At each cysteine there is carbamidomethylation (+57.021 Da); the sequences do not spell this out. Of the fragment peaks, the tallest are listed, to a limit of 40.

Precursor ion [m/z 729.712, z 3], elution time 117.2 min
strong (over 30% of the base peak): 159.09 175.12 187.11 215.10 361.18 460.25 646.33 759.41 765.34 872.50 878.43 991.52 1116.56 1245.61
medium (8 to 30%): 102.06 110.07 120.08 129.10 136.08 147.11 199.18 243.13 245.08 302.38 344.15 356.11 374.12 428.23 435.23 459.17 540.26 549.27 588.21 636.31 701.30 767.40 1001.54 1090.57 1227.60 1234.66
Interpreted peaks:
175.12,y1 +R
435.23,y3 +PY
549.27,y4 +N
636.31,y5 +S
765.34,y6 +E
878.43,y7 +L
991.52,y8 +L
1090.57,y9 +V
1234.66,y11 +GS
428.23,b3 +[Formyl]-RKD
767.40,b6 +PEL
540.26,b9-18^2
646.33,b11-18^2
102.06,Imm-E
136.08,Imm-Y
159.09,Imm-W
ID: [Formyl]-RKDPELWGSVLLESNPYR
ID confidence: 60%
Other candidates: RK[Formyl]DPELWGSVLLESNPYR, 10%

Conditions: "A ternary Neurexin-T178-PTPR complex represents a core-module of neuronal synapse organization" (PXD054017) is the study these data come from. The study's record names Mus musculus and Rattus norvegicus. The sample: material: brain membrane fraction; treatment: none (input membranes); method: Q Exactive HF-X, HCD top25. The peptides come from proteins digested with trypsin. Fragment ions were generated by HCD.